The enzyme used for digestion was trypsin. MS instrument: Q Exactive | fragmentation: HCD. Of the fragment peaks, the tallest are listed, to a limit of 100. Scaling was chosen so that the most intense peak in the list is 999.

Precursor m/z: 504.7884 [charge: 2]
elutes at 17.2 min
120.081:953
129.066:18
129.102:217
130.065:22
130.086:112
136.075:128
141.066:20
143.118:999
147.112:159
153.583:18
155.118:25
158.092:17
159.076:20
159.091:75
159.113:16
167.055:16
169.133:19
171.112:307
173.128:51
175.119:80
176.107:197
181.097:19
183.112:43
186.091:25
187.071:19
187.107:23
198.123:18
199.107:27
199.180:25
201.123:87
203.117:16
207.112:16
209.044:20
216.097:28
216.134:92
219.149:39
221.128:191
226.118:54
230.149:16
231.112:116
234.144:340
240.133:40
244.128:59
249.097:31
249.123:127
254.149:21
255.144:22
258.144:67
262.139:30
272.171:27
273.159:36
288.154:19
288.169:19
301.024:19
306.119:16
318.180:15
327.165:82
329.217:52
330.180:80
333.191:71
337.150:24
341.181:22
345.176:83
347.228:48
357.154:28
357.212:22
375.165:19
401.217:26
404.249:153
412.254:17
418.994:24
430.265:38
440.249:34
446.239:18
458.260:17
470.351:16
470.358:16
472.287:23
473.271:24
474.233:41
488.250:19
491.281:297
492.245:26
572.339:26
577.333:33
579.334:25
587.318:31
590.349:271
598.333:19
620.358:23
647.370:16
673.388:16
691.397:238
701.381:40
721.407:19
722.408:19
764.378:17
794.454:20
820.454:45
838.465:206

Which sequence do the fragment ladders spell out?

At charge 2+, a precursor m/z of 504.7884 gives a neutral mass of 1007.562 Da.

Reading the y ions from the C-terminus, with water plus a proton (19.018) as the start:
y1 147.112: +128.094 = K
y2 234.144: +87.032 = S
y3 347.228: +113.084 = L/I
y4 404.249: +57.021 = G
y5 491.281: +87.032 = S
y6 590.349: +99.068 = V
y7 691.397: +101.048 = T
y8 838.465: +147.068 = F
Step from the last y ion to MH+: 170.10 = perhaps A + V, or G + L/I (order unknown)

b ions read from the N-terminal end; the starting point is a proton (1.007):
b2 171.112: +170.105 = perhaps A + V, or G + L/I (order unknown)
b3 318.180: +147.068 = F

These singly charged ions give only part of the sequence: [gap 170.105]FTVSGLSK. Any L could be I.

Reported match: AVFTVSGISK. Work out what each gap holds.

- AV: calculated 170.106, observed 170.105
Peptide mass: 1007.565 Da (calculated).

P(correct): 0.99
Ion assignments: immonium F at 120.081; y1-H2O at 129.102; y1-NH3 at 130.086; a2 at 143.118; y1 at 147.112; internal-VS-CO at 159.113; b2 at 171.112; internal-TV-CO at 173.128; internal-TV-H2O at 183.112; internal-VS at 187.107; internal-TV at 201.123; y2-H2O at 216.134; internal-FT-CO at 221.128; internal-VSG-H2O at 226.118; internal-FT-H2O at 231.112; y2 at 234.144; internal-SGI-H2O at 240.133; internal-VSG at 244.128; internal-FT at 249.123; internal-SGI at 258.144; internal-TVS at 288.154; b3 at 318.180; y3-H2O at 329.217; internal-TVSG at 345.176; y3 at 347.228; internal-VSGI at 357.212; b4-H2O at 401.217; y4 at 404.249; y5-H2O at 473.271; y5 at 491.281; y6-H2O at 572.339; b6-H2O at 587.318; y6 at 590.349; y7-H2O at 673.388; y7 at 691.397; y8-H2O at 820.454; y8 at 838.465